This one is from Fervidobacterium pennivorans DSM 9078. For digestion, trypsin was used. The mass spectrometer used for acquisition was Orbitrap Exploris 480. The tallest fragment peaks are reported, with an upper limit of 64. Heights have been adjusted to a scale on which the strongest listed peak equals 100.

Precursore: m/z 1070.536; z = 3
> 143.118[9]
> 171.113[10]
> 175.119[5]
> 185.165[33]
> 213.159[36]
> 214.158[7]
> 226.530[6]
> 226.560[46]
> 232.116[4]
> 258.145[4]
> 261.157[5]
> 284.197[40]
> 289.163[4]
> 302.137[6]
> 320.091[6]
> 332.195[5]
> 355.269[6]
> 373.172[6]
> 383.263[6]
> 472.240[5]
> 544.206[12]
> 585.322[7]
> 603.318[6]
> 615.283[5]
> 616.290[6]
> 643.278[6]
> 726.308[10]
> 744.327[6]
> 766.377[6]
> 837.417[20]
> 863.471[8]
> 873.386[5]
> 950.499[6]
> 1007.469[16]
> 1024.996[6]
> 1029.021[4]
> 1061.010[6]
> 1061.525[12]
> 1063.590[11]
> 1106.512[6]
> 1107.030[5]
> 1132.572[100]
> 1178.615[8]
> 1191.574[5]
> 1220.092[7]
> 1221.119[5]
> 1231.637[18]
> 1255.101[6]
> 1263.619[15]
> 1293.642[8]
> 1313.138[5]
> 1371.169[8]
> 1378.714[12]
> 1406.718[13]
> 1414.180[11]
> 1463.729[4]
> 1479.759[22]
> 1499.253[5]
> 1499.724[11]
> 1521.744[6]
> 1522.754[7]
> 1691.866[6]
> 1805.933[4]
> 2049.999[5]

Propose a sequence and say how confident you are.
* IVAVSDVSGGLYNENGLDIDDLIAYRDANK (confident, 99%)

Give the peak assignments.
y2 261.16
y3 332.20
y5 603.32
y6 766.38
y7 837.42
y8 950.50
y9 1063.59
y10 1178.62
y11 1293.64
y12 1406.72
y13 1521.74
y15 1691.87
y16 1805.93
y18^2 1025.00
y19^2 1106.51
y21^2 1191.57
y22^2 1220.09
y23^2 1263.62
y24^2 1313.14
y26^2 1414.18
y27^2 1463.73
y28^2 1499.25
b2 213.16
b3 284.20
b4 383.26
b6 585.32
y23-17^2 1255.10
a2 185.17
a4 355.27
internal VA-28 143.12
internal VA 171.11
internal AVS 258.15
internal VSD 302.14
internal AVSD 373.17
y13 iso1 1522.75
Apparently also in the isolation window: QLGM(+15.99)DVTFVPGDFNTLVNR [z=2] - y1 175.12, y2 289.16, y7 863.47, y10 1132.57, y11 1231.64, y12 1378.71, y13 1479.76